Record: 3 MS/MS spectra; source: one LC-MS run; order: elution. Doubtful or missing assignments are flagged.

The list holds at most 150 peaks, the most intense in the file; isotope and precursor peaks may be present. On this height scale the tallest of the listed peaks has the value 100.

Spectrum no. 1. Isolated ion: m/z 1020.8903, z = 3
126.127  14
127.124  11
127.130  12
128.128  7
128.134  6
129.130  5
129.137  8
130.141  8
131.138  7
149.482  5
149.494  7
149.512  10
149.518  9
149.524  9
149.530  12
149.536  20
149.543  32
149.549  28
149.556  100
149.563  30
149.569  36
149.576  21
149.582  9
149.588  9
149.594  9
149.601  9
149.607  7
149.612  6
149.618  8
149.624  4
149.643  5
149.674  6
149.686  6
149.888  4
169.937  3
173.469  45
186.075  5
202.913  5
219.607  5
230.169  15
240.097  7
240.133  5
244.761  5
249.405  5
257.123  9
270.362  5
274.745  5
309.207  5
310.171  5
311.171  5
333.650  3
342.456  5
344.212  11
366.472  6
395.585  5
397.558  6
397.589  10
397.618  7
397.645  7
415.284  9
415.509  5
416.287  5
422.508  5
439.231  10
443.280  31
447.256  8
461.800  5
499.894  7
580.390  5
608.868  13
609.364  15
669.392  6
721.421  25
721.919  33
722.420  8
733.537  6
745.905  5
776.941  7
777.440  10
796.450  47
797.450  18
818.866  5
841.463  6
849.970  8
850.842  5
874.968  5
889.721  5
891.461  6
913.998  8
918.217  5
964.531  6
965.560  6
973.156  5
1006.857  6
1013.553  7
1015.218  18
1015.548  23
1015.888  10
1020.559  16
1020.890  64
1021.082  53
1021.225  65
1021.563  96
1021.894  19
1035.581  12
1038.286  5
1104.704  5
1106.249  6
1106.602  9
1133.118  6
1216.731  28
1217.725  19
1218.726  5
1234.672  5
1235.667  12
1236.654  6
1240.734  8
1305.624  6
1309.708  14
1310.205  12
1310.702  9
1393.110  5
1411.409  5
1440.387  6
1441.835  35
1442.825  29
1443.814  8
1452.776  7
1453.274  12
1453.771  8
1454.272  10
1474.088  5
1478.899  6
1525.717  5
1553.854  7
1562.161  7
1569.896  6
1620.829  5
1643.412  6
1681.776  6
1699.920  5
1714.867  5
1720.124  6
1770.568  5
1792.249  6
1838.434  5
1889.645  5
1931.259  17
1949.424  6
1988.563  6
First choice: (+229.16)-NVPGAQPAAAQQQQ(+0.98)PQPEEQK(+229.16)K(+229.16)
Confidence: 0.45
Runners-up: (+229.16)-NVPGAQPAAAQQQ(+0.98)QPQPEEQK(+229.16)K(+229.16), probability 0.35; (+229.16)-NVPGAQPAAAQQ(+0.98)QQPQPEEQK(+229.16)K(+229.16), probability 0.10; (+229.16)-NVPGAQPAAAQ(+0.98)QQQPQPEEQK(+229.16)K(+229.16), probability 0.05
Positional isomers that this scan does not fully resolve.
From protein: Dolichyl-phosphate-mannose--protein mannosyltransferase (CTHT_0008630, G0S039)
Protein positions: 23-44
Observed mass: 3059.649 Da
Annotated peaks under the best match: 126.127 = tag reporter; 127.124 = tag reporter; 127.130 = tag reporter; 128.128 = tag reporter; 128.134 = tag reporter; 129.130 = tag reporter; 129.137 = tag reporter; 130.141 = tag reporter; 131.138 = tag reporter; 230.169 = whole tag; 240.133 = int(PAA); 257.123 = int(GAQ); 311.171 = int(PAAA); 344.212 = b1; 415.284 = a2; 416.287 = a2+i; 439.231 = int(PAAAQ); 443.280 = b2; 608.868 = y6^2; 609.364 = y6^2+i; 721.421 = y8^2; 721.919 = y8^2+i; 722.420 = y8^2+2i; 733.537 = y2; 776.941 = y9-18^2; 777.440 = y9-17^2; 796.450 = b6; 797.450 = b6+i; 841.463 = y10-17^2; 849.970 = y10^2; 913.998 = y11^2; 964.531 = b8; 1013.553 = y13^2; 1015.218 = parent-17^3; 1015.548 = parent-17^3+i; 1015.888 = parent-17^3+2i; 1020.890 = parent^3; 1021.225 = parent^3+i; 1021.563 = parent^3+2i; 1021.894 = parent^3+3i; 1035.581 = b9; 1106.602 = b10; 1133.118 = y16^2; 1216.731 = y6; 1217.725 = y6+i; 1218.726 = y6+2i; 1234.672 = b11; 1309.708 = y20^2; 1310.205 = y20^2+i; 1310.702 = y20^2+2i; 1441.835 = y8; 1553.854 = y9-17

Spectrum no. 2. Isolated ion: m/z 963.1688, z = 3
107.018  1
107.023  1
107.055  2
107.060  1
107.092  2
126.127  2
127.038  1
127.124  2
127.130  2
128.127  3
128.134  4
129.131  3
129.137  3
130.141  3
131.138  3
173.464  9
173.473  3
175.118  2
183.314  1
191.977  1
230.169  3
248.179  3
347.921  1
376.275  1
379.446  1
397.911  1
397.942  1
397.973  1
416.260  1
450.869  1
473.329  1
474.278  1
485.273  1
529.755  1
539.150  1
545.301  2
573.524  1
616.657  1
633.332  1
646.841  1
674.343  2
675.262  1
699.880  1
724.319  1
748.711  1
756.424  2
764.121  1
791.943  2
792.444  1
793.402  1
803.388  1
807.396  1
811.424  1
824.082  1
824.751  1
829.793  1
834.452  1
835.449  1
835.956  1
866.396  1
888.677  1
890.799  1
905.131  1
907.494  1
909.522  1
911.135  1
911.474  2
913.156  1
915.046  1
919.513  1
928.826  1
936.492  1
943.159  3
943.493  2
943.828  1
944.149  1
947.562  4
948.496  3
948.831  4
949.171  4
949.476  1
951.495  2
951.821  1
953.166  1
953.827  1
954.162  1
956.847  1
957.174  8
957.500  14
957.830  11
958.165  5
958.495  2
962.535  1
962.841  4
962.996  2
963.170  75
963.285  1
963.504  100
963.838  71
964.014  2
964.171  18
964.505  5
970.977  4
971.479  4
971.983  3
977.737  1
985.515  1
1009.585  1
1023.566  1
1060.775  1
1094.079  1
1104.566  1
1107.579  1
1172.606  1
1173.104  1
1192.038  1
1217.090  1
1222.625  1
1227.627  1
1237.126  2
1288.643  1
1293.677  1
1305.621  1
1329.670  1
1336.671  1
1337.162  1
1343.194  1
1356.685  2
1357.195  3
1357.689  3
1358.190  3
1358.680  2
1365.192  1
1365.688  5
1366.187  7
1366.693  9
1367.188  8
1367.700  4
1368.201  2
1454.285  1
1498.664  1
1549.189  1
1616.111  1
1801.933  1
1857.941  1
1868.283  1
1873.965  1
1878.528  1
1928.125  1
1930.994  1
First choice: unassigned
Observed mass: 2886.485 Da

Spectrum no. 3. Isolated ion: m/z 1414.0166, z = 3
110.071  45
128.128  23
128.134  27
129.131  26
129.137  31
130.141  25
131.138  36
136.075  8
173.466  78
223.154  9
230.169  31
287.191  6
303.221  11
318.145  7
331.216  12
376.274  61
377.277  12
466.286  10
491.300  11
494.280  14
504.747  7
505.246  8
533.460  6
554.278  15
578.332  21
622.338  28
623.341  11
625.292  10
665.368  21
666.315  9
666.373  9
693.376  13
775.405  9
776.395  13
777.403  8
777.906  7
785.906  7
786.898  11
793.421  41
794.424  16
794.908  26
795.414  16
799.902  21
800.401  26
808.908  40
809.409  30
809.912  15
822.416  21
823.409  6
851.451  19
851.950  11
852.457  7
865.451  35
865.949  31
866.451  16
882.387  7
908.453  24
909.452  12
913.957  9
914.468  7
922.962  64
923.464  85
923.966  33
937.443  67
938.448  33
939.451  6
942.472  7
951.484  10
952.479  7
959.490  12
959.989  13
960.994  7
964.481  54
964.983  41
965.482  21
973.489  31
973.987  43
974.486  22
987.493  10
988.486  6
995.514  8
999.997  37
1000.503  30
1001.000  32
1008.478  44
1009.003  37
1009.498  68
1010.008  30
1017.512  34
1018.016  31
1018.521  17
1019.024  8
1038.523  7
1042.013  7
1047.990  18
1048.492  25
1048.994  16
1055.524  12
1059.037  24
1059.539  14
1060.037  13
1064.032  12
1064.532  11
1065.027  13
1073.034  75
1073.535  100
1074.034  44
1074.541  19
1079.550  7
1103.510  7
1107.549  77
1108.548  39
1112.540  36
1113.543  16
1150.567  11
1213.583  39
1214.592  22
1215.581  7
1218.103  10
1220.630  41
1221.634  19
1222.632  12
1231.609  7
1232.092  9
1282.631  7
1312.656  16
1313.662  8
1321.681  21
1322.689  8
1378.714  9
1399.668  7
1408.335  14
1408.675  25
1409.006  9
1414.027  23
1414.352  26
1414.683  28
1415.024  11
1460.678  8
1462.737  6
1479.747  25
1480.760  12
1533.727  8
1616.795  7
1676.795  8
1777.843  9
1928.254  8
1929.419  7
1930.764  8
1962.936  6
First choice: (+229.16)-TYQAEDAVLTGTHIDTAQPGYTGSGYVTGFDQSSDK(+229.16) isolated at M+1
Confidence: 0.99
Elemental formula: C179[13C]8H282N44[15N]2O66
Theoretical neutral mass: 4238.0333 Da
Backbone bonds with an ion: 30 of 35
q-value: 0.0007
From protein: Uncharacterized protein (CTHT_0011220, G0S0U0)
Protein positions: 29-64
Observed mass: 4239.028 Da (M+1 peak)
Annotated peaks: 110.071 = H immonium; 128.128 = tag reporter; 128.134 = tag reporter; 129.131 = tag reporter; 129.137 = tag reporter; 130.141 = tag reporter; 131.138 = tag reporter; 136.075 = Y immonium; 230.169 = whole tag; 303.221 = a1; 318.145 = int(PGY); 331.216 = b1; 376.274 = y1; 377.277 = y1+i; 466.286 = a2; 491.300 = y2; 494.280 = b2; 578.332 = y3; 622.338 = b3; 623.341 = b3+i; 665.368 = y4; 666.373 = y4+i; 693.376 = b4; 775.405 = y5-18; 776.395 = y5-17; 777.403 = y5-17+i; 793.421 = y5; 794.424 = a5; 799.902 = b13-18^2; 800.401 = b13-17^2; 808.908 = b13^2; 809.409 = b13^2+i; 809.912 = b13^2+2i; 822.416 = b5; 865.451 = b14^2; 865.949 = b14^2+i; 866.451 = b14^2+2i; 908.453 = y6; 909.452 = a6; 913.957 = b15-18^2; 922.962 = b15^2; 923.464 = b15^2+i; 923.966 = b15^2+2i; 937.443 = b6; 938.448 = b6+i; 939.451 = b6+2i; 964.481 = b16-18^2; 964.983 = b16-18^2+i; 965.482 = b16-18^2+2i; 973.489 = b16^2; 973.987 = b16^2+i; 974.486 = b16^2+2i; 999.997 = b17-18^2; 1000.503 = b17-18^2+i; 1001.000 = b17-18^2+2i; 1008.478 = b7; 1009.003 = b17^2; 1009.498 = b17^2+i; 1010.008 = b17^2+2i; 1047.990 = y18^2; 1048.492 = y18^2+i; 1048.994 = y18^2+2i; 1055.524 = y7; 1064.032 = b18-18^2; 1064.532 = b18-18^2+i; 1065.027 = b18-18^2+2i; 1073.034 = b18^2; 1073.535 = b18^2+i; 1074.034 = b18^2+2i; 1074.541 = b18^2+3i; 1079.550 = a8; 1103.510 = y19-17^2; 1107.549 = b8; 1108.548 = b8+i; 1112.540 = y8; 1113.543 = y8+i; 1213.583 = y9; 1214.592 = y9+i; 1220.630 = b9; 1221.634 = b9+i; 1222.632 = b9+2i; 1231.609 = b21^2; 1312.656 = y10; 1313.662 = y10+i; 1321.681 = b10; 1322.689 = b10+i; 1378.714 = b11; 1462.737 = b12-17; 1479.747 = b12; 1480.760 = b12+i; 1616.795 = b13; 1676.795 = y14; 1777.843 = y15

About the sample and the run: The sample under study is from Thermochaetoides thermophila. Conditions of this sample: strain: CGMCC 3.17990; material: mycelium; medium: CCM medium; time: 3 days growth; temperature: 30, 50 and 55 °C mixed in one TMT set; fraction: 11. Enzyme used for proteolysis: trypsin. Instrument: Q Exactive Plus; fragmentation: HCD.